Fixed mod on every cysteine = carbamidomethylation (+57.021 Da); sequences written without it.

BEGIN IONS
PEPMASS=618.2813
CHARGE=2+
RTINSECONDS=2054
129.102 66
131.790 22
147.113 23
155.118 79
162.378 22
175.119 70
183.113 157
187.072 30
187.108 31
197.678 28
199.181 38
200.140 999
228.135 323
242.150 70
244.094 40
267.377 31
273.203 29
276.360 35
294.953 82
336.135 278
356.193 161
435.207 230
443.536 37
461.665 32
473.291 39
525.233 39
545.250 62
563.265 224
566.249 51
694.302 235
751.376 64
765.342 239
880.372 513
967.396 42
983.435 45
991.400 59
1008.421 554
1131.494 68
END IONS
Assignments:
175.12	y1
187.07	internal DA
200.14	a2
228.14	b2
242.15	internal LQ
244.09	internal QD
356.19	b3
525.23	b5-NH3
545.25	y4-H2O
563.27	y4
694.30	y5
765.34	y6
880.37	y7
991.40	y8-NH3
1008.42	y8
Likeliest peptide: NLQDAMQ(deam)VCR
How sure: almost certain
Also possible: none
Modified residues: deamidation on Q7 | Molecular formula: C48H82N16O18S2 | Cleavages seen: 6 of 9 | From protein: T-complex protein 1 subunit gamma (CCT3, P49368) | Location: 390-399 | Measured neutral mass: 1234.548 Da | Residues the ladder does not order: N1-L2, Q7-C9

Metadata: Origin (species): Homo sapiens. The enzyme used for digestion was trypsin. Peptides were fragmented with HCD.